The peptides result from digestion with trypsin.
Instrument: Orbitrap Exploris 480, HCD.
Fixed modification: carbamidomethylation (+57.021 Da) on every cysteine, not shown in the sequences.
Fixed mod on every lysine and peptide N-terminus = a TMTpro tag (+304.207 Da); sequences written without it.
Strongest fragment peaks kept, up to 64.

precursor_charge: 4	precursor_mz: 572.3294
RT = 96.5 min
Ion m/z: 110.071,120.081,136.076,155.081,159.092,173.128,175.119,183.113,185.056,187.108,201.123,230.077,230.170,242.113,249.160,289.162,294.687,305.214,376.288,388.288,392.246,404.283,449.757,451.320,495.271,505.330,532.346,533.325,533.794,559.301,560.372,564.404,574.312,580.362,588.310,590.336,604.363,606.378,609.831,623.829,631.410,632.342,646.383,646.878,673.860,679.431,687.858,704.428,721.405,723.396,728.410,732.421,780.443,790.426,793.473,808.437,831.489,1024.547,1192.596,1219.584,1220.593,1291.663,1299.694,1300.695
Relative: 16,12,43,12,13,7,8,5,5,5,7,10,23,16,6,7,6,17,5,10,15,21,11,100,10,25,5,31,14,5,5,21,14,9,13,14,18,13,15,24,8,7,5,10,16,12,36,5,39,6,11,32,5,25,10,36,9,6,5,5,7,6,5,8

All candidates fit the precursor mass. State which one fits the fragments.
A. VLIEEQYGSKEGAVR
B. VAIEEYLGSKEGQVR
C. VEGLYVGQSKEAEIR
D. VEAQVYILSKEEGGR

Choice D, VEAQVYILSKEEGGR. Matched b and y ions per candidate: 2 for A, 3 for B, 4 for C and 11 for D.

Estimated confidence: 99%
Peaks accounted for: 136.08: imm(Y), 175.12: y1+, 289.16: y3+, 305.21: whole tag, 376.29: a1+, 404.28: b1+, 505.33: a2+, 533.33: b2+, 533.79: y7++, 590.34: y8++, 604.36: b3+, 646.88: y9++, 704.43: a4+, 728.41: y10++, 732.42: b4+, 831.49: b5+
Likely also present: SLTDSLNDIK (3+), giving 451.32: y1+, 564.40: y2+, 606.38: b3+, 679.43: y3+, 721.41: b4+, 793.47: y4+, 808.44: b5+